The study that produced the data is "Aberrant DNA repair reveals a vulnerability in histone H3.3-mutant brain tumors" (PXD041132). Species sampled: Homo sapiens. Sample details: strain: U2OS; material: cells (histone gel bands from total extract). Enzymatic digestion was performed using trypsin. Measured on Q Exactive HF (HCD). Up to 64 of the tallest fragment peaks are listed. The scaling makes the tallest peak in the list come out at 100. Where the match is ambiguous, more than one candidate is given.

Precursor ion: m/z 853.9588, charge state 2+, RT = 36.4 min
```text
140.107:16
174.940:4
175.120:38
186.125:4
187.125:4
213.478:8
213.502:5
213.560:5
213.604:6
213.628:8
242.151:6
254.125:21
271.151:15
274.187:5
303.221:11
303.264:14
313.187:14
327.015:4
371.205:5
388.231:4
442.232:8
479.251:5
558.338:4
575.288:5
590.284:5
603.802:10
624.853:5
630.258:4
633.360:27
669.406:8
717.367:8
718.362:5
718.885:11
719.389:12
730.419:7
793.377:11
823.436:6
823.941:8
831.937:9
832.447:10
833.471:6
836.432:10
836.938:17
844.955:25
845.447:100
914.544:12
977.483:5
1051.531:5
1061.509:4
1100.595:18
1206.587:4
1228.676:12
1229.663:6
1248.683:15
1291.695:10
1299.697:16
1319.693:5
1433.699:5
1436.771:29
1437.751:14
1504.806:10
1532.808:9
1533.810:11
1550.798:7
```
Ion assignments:
mz,ion
175.120,y1 +R
274.187,y2 +V
388.231,y3 +N
558.338,y5 +GI
730.419,y7 +TA
914.544,y8 +K(+56.03)
1100.595,y10 +GE
1228.676,y11 +Q
1299.697,y12 +A
1436.771,y13 +H
718.885,y13++
271.151,b2 +NR
479.251,b4 +HA
793.377,b7 +QGE
977.483,b8 +K(+56.03)
575.288,b10++ +TA
1206.587,b11 +G
603.802,b11++
1319.693,b12 +I
1433.699,b13 +N
717.367,b13++
1532.808,b14 +V
371.205,y3-NH3
254.125,b2-NH3
590.284,b5-NH3
1061.509,b9-NH3
1291.695,a12
1504.806,a14
844.955,prec-H2O++
845.447,prec-NH3++
242.151,internal AGI
719.389,y13++ iso1
1533.810,b14 iso1
Suggested sequence: NRHAQGEK(+56.03)TAGINVR (0.90)
Chemical formula: C70H119N27O23 | Explained intensity: 62% | Bond coverage: 11 of 14 | Protein's organism: Homo sapiens | Order taken from the database: N1-R2, G6-E7, T9-A10